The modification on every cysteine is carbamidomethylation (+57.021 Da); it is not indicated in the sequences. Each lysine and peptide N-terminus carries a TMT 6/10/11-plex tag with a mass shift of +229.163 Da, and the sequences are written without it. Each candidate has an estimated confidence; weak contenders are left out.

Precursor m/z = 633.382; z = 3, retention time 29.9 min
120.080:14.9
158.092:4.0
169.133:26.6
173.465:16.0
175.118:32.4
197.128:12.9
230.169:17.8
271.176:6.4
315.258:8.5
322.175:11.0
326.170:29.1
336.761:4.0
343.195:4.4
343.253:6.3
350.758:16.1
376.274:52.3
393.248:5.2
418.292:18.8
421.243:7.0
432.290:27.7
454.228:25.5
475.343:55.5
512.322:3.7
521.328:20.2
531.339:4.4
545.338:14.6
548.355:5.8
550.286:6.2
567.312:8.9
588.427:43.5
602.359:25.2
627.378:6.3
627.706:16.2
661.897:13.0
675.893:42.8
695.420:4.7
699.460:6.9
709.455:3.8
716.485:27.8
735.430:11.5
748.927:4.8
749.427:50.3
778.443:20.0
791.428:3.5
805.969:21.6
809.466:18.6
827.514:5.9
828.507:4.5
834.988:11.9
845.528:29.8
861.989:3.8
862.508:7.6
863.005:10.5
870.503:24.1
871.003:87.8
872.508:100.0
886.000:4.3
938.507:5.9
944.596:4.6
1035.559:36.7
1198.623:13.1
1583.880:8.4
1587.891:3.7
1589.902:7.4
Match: IKYPENFFILR
How sure: favoured
Next best: LKYPENFFLLR (outside chance)
Observed mass: 1897.124 Da
Matched peaks for the leading candidate: Imm-F (120.08) | y1-NH3 (158.09) | y1 (175.12) | whole tag (230.17) | y2-NH3 (271.18) | a1 (315.26) | b1 (343.25) | b2++ (350.76) | b3++ (432.29) | b5++ (545.34) | y4 (548.36) | b6++ (602.36) | p-H2O+++ (627.38) | p-NH3+++ (627.71) | b7++ (675.89) | y5 (695.42) | b8++ (749.43) | y10++ (778.44) | b9++ (805.97) | y6 (809.47) | b10++ (862.51) | b10++ M+1 (863.01) | y7 (938.51) | y8 (1035.56) | y9 (1198.62)

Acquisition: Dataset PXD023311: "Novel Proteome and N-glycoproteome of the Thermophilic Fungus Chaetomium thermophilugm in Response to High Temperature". The sample comes from Thermochaetoides thermophila. Mycelium ground in liquid nitrogen, phenol extraction, trypsin digestion, TMT-10plex labelling, high-pH reversed-phase fractionation; HILIC glycopeptide enrichment with PNGase F deglycosylation; nanoLC-MS/MS data-dependent acquisition on Orbitrap. Experimental condition: strain: CGMCC 3.17990; material: mycelium; medium: CCM medium; time: 3 days growth; temperature: 30, 50 and 55 °C mixed in one TMT set; fraction: 17. Digested with trypsin. Precursors were fragmented using HCD; instrument: Q Exactive Plus.